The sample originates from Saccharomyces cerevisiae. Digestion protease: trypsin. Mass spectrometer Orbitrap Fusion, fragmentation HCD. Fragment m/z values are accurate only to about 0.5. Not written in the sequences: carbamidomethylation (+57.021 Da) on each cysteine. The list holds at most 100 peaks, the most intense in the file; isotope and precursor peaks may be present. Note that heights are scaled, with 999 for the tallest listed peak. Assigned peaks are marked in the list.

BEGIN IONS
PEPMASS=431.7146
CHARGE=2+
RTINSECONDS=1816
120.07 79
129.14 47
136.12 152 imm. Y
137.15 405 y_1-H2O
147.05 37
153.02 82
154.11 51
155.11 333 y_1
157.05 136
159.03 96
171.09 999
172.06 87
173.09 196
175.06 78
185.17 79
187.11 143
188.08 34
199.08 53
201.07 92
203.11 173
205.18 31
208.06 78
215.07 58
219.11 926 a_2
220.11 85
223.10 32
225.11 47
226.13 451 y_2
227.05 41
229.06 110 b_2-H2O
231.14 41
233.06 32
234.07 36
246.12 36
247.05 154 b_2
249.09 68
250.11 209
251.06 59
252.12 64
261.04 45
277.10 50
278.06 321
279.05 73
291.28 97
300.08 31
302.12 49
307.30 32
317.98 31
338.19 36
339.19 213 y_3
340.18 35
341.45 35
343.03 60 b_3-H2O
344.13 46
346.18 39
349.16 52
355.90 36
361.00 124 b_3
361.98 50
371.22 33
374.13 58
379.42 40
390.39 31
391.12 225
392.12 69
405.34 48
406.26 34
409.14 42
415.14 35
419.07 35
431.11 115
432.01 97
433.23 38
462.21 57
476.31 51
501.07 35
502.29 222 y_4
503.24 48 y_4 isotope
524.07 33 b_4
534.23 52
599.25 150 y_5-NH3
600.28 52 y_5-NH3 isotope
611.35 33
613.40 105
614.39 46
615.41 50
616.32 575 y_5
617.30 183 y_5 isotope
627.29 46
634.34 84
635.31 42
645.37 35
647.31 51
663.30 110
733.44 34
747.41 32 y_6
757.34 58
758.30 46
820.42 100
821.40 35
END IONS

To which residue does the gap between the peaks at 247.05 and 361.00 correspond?
The interval measures 113.95 and matches asparagine (N), residue mass 114.04.

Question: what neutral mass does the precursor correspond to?
By the relation M = (m/z − 1.00728) × 2, M is 861.415 Da.

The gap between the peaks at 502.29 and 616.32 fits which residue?
They sit 114.03 apart, and that matches asparagine (N) (residue mass 114.04).

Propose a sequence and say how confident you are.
{"DMNYIAK[Label:13C(6)15N(2)]": 0.99}

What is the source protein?
Homocitrate synthase, cytosolic isozyme (LYS20, P48570), residues 128 to 134; the same sequence is also encoded elsewhere (other genes: 1).

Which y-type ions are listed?
y1, y2, y3, y4, y5 and y6.